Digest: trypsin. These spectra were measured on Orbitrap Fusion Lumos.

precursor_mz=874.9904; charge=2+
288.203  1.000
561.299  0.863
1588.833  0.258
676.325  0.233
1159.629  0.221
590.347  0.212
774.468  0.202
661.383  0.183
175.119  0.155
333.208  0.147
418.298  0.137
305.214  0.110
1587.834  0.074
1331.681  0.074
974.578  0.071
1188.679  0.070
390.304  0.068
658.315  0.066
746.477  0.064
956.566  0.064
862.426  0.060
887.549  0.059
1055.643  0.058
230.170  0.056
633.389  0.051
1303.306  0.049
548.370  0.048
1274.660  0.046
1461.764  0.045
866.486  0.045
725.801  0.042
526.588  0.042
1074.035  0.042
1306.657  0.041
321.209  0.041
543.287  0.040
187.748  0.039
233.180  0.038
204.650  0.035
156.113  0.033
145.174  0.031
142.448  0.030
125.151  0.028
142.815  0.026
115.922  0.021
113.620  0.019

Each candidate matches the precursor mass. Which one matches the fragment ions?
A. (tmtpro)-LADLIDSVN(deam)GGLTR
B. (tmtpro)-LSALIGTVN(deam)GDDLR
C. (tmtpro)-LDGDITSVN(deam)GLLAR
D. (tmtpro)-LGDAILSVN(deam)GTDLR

D = (tmtpro)-LGDAILSVN(deam)GTDLR. Number of matched b and y ions: 3 for A, 5 for B, 5 for C and 16 for D.

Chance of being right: 0.99
Peak assignments: y2+ 288.203, y5+ 561.299, y6+ 676.325, y11+ 1159.629, b3+ 590.347, b5+ 774.468, b4+ 661.383, y1+ 175.119, b1+ 418.298, intact tag 305.214, y13+ 1331.681, b7+ 974.578, b9+ 1188.679, a1+ 390.304, y6-H2O+ 658.315, a5+ 746.477, b7-H2O+ 956.566, y8+ 862.426, b6+ 887.549, b8-H2O+ 1055.643, a4+ 633.389, y12+ 1274.660, b12+ 1461.764, y5-H2O+ 543.287